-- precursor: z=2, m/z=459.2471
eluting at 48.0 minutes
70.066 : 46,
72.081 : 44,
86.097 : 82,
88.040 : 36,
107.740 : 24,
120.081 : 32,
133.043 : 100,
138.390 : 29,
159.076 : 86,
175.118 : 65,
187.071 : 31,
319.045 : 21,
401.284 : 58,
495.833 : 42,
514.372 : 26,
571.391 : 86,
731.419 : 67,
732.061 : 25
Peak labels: 175.118 y1 +R; 401.284 y3 +LL; 514.372 y4 +L; 571.391 y5 +G; 731.419 y6 +C[+57.0215]; 187.071 b2 +DA; 88.040 a1; 159.076 a2; 86.097 immonium L/I; 133.043 immonium C(cam)
What it could be: {"DAC[+57.0215]GLLLR": "very strong"}
PTMs: carbamidomethylation on C3
Error: -0.4 ppm
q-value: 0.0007
Organism: Aspergillus brasiliensis
Measured neutral mass: 916.480 Da

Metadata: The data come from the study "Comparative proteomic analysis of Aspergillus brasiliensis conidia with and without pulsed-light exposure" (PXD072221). The sample was sourced from Aspergillus brasiliensis CBS 101740. Recorded for this sample: strain: CBS 101740; material: conidia; treatment: untreated control; dose: 0 J/cm2. Proteolysis was carried out with trypsin. Spectra were acquired on Q Exactive HF.